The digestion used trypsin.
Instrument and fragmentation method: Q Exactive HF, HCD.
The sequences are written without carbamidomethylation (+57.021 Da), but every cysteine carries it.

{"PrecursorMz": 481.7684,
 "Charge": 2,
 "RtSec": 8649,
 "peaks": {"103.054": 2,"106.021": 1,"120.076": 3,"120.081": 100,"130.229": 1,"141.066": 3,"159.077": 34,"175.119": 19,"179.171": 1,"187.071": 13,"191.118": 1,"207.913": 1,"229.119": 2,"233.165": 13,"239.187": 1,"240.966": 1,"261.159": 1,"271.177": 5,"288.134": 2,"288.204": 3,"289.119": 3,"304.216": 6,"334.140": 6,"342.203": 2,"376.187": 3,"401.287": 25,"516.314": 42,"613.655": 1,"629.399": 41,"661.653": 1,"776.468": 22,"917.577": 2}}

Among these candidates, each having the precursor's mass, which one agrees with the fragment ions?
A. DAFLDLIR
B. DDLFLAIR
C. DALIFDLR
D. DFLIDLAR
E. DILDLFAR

Selected: A, DAFLDLIR. The counts of b and y ions that match are 8 for A, 2 for B, 4 for C, 2 for D and 3 for E.

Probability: 99%
What each peak is: immonium F 120.081, a2+ 159.077, y1+ 175.119, b2+ 187.071, LD internal 229.119, FL-CO internal 233.165, FL internal 261.159, y2-NH3+ 271.177, y2+ 288.204, b3+ 334.140, LDL internal 342.203, FLD internal 376.187, y3+ 401.287, y4+ 516.314, y5+ 629.399, y6+ 776.468